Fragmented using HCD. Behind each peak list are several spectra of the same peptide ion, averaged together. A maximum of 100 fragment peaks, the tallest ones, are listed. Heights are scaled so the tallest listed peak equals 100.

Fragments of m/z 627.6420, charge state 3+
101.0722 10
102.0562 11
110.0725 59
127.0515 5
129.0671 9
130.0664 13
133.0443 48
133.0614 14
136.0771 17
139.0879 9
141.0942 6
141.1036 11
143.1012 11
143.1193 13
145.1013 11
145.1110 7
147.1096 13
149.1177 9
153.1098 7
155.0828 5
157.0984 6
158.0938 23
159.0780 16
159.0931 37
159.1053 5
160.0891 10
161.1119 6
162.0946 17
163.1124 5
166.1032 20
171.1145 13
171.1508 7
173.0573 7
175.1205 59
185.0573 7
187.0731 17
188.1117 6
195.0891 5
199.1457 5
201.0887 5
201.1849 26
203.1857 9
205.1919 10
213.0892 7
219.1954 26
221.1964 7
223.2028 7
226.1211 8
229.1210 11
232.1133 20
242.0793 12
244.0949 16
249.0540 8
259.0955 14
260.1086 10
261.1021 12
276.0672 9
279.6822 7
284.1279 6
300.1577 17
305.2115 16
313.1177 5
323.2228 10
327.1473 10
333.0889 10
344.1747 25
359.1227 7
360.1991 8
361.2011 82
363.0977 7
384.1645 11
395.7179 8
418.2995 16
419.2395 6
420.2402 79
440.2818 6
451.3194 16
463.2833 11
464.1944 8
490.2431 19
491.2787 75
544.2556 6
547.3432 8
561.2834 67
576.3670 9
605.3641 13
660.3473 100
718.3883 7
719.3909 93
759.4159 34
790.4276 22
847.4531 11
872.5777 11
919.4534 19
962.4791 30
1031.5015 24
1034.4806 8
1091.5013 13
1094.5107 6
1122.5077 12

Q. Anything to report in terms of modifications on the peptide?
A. Modified: yes (an iTRAQ 8-plex tag on the N-terminus and carbamidomethylation on C8).

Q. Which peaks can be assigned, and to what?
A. 175.1205 is y1 +R | 361.2011 is y2 +W | 490.2431 is y3 +E | 561.2834 is y4 +A | 660.3473 is y5 +V | 759.4159 is y6 +V | 919.4534 is y7 +C(cam) | 1034.4806 is y8 +D | 1091.5013 is y9 +G | 420.2402 is b1 +(itraq8)-D | 491.2787 is b2 +A | 719.3909 is b4 +LD | 790.4276 is b5 +A | 847.4531 is b6 +G | 962.4791 is b7 +D | 1122.5077 is b8 +C(cam) | 158.0938 is y1-NH3 | 344.1747 is y2-NH3 | 544.2556 is y4-NH3 | 463.2833 is a2 | 576.3670 is a3 | 1094.5107 is a8 | 101.0722 is int AG-CO | 129.0671 is int AG | 143.1193 is int VA-CO | 159.0780 is int DA-CO | 171.1145 is int VA | 171.1508 is int VV-CO | 173.0573 is int GD | 187.0731 is int DA | 199.1457 is int VV | 201.0887 is int AE | 229.1210 is int LD | 232.1133 is int C(cam)V-CO | 244.0949 is int DAG | 260.1086 is int C(cam)V | 276.0672 is int DC(cam) | 300.1577 is int ALD | 333.0889 is int GDC(cam) | 359.1227 is int DAGD | 102.0562 is imm. E | 133.0443 is imm. C(cam) | 159.0931 is imm. W | 305.2115 is tag ion

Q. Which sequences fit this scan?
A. (itraq8)-DALDAGDC(cam)VVAEWR
Confidence in the match: very high

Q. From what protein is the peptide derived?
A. 2-oxoglutarate dehydrogenase E1 component (sucA, P0AFG3), residues 511 to 524.